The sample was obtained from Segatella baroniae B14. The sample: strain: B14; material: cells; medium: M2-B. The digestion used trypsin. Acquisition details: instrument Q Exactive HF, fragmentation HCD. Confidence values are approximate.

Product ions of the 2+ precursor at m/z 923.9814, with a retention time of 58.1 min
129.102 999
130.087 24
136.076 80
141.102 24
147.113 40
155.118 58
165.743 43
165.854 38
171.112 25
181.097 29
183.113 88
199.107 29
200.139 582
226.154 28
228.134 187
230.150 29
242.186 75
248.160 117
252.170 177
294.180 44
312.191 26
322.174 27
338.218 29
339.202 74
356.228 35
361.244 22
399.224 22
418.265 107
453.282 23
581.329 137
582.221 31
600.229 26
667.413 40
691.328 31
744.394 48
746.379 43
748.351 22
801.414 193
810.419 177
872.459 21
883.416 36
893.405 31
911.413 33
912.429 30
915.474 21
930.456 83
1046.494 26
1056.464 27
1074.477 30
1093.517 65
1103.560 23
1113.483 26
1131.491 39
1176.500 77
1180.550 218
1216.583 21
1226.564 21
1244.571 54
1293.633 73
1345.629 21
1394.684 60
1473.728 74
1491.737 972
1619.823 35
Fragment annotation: 147.11 (y(1)), 248.16 (y(2)), 361.24 (y(3)), 418.27 (y(4)), 581.33 (y(5)), 744.39 (y(6)), 801.41 (y(7)), 930.46 (y(8)), 1093.52 (y(9)), 1180.55 (y(10)), 1293.63 (y(11)), 1394.68 (y(12)), 1491.74 (y(13)), 1619.82 (y(14)), 810.42 (y(14)^2+), 228.13 (b(2)), 356.23 (b(3)), 453.28 (b(4)), 667.41 (b(6)), 129.10 (y(1)-18), 130.09 (y(1)-17), 230.15 (y(2)-18), 1473.73 (y(13)-18), 338.22 (b(3)-18), 339.20 (b(3)-17), 200.14 (a(2)), 915.47 (prec-17^2+), 171.11 (internal GI), 181.10 (internal PT-18), 199.11 (internal PT), 226.15 (internal KP), 242.19 (internal LK), 294.18 (internal PTI-18), 312.19 (internal PTI), 399.22 (internal PTIS), 691.33 (internal PTISYE), 136.08 (immonium Y)
Peptide call: NLKPTISYEGYYGITK
Posterior probability: 99%
Modifications: none
Calculated monoisotopic mass: 1845.9513 Da
Precursor mass error: -1.6 ppm
Order not shown by the fragments: N1-L2